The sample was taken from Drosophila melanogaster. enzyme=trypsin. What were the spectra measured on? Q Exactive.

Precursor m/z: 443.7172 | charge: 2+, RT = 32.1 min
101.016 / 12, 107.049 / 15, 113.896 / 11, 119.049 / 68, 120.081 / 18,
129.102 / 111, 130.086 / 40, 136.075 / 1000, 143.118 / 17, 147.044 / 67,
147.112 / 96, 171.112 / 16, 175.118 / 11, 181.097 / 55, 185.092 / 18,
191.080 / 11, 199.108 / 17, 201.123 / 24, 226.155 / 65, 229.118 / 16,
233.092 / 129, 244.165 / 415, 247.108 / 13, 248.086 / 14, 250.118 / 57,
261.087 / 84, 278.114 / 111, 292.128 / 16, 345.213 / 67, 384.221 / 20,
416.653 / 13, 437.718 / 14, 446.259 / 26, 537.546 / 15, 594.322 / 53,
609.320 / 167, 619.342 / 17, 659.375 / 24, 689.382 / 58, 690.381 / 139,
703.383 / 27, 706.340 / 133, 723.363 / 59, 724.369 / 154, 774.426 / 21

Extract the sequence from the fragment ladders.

The neutral mass calculated from the precursor m/z 443.7172 and charge 2+ is 885.420 Da.

From the C-terminus, the y series, with water plus one proton (19.018) as its origin:
y1 147.112: +128.094 = K
y2 244.165: +97.053 = P
y3 345.213: +101.048 = T
y4 446.259: +101.046 = T
y5 609.320: +163.061 = Y
y6 723.363: +114.043 = N
Subtracting the last y ion from MH+: 163.06 = Y

Result: YNYTTPK, 885.423 Da (calculated).

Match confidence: confident
Peak annotations: y1-H2O 129.102, y1-NH3 130.086, immonium Y 136.075, y1 147.112, int(TP-CO) 171.112, int(TP-H2O) 181.097, int(TP) 199.108, y2-H2O 226.155, y2 244.165, a2 250.118, b2-NH3 261.087, b2 278.114, y3 345.213, y4 446.259, y5 609.320, y6-NH3 706.340, y6 723.363